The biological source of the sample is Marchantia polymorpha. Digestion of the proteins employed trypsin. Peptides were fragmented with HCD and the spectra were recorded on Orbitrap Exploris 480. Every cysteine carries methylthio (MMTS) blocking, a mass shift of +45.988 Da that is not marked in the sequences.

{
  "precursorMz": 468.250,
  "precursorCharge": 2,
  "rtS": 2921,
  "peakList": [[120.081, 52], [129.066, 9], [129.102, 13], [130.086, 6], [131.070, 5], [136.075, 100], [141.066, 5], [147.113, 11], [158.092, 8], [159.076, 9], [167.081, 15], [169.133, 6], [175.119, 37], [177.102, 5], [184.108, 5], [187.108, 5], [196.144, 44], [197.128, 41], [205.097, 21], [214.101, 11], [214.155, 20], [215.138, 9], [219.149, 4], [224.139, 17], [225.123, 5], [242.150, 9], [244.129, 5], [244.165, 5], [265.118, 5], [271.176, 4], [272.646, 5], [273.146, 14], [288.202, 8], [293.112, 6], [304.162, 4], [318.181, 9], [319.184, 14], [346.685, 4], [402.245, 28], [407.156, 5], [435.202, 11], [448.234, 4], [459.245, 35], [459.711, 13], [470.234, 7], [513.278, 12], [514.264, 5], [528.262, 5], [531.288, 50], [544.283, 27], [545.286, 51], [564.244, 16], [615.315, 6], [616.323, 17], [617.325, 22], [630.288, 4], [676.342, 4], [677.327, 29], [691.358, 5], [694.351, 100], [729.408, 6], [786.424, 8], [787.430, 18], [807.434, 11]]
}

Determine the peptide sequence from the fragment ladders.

From precursor m/z 468.250 and charge 2+, the neutral mass comes to 934.485 Da.

Reading from the C-terminal end, the y series starts at water plus a proton (19.018):
y1 175.119: +156.101 = R
y2 288.202: +113.083 = L/I
y3 402.245: +114.043 = N
y4 531.288: +129.043 = E
y5 694.351: +163.063 = Y
y6 807.434: +113.083 = L/I
From the final y ion to the full peptide (MH+): 128.06 = Q

With a calculated mass of 934.487 Da, QLYENLR is the matched peptide. These steps cannot tell L from I.

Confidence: 99%
Ions assigned: 175.119 is y(1)+ | 288.202 is y(2)+ | 402.245 is y(3)+ | 531.288 is y(4)+ | 694.351 is y(5)+ | 807.434 is y(6)+ | 242.150 is b(2)+ | 158.092 is y(1)-NH3+ | 271.176 is y(2)-NH3+ | 513.278 is y(4)-H2O+ | 514.264 is y(4)-NH3+ | 676.342 is y(5)-H2O+ | 677.327 is y(5)-NH3+ | 224.139 is b(2)-H2O+ | 225.123 is b(2)-NH3+ | 630.288 is b(5)-H2O+ | 214.155 is a(2)+ | 459.245 is precursor-H2O++ | 265.118 is internal-YE-CO | 293.112 is internal-YE | 407.156 is internal-YEN | 136.075 is imm. Y